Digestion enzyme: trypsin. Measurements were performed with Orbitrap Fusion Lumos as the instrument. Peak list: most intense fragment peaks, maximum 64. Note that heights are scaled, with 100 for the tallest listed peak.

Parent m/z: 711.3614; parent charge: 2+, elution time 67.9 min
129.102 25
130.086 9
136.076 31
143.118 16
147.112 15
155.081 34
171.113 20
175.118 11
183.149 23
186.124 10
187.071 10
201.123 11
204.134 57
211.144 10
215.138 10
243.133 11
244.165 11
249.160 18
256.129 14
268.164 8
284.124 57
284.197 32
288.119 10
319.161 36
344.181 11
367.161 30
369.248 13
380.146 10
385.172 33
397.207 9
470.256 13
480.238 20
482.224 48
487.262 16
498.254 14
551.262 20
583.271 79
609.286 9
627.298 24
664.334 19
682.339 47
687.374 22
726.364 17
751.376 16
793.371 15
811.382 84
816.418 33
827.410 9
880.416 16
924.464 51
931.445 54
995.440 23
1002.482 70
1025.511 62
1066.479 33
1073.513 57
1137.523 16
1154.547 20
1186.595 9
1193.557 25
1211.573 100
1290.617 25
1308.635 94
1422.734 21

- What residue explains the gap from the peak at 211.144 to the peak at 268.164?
  Between the peaks lies a gap of 57.020, matching glycine (G), for which the residue mass is 57.021.

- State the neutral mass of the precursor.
  The expression (m/z − 1.00728) × 2 evaluates to 1420.708 Da.

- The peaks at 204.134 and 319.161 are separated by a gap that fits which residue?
  Here the gap is 115.027, a match for aspartate (D) with its residue mass of 115.027.

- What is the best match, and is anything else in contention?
  LPGETIEVTYDGK 0.99

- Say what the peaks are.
  - 147.11: y1
- 204.13: y2
- 319.16: y3
- 482.22: y4
- 583.27: y5
- 682.34: y6
- 811.38: y7
- 924.46: y8
- 1025.51: y9
- 1154.55: y10
- 1211.57: y11
- 1308.64: y12
- 211.14: b2
- 268.16: b3
- 397.21: b4
- 498.25: b5
- 129.10: y1-18
- 130.09: y1-17
- 186.12: y2-18
- 664.33: y6-18
- 793.37: y7-18
- 1137.52: y10-17
- 1193.56: y11-18
- 1290.62: y12-18
- 183.15: a2
- 470.26: a5
- 155.08: int PG
- 187.07: int GE
- 201.12: int VT
- 215.14: int TI
- 243.13: int IE
- 284.12: int PGE
- 288.12: int GET
- 344.18: int ETI
- 380.15: int TYD
- 385.17: int PGET
- 627.30: int PGETIE
- 136.08: Imm-Y
Probable second peptide in the scan: GILAADESIATM(ox)GR/2 at m/z 710.86, with b2 171.11, y1 175.12, b3 284.20, y5 551.26, y7 751.38, y8 880.42, y9 995.44, y10 1066.48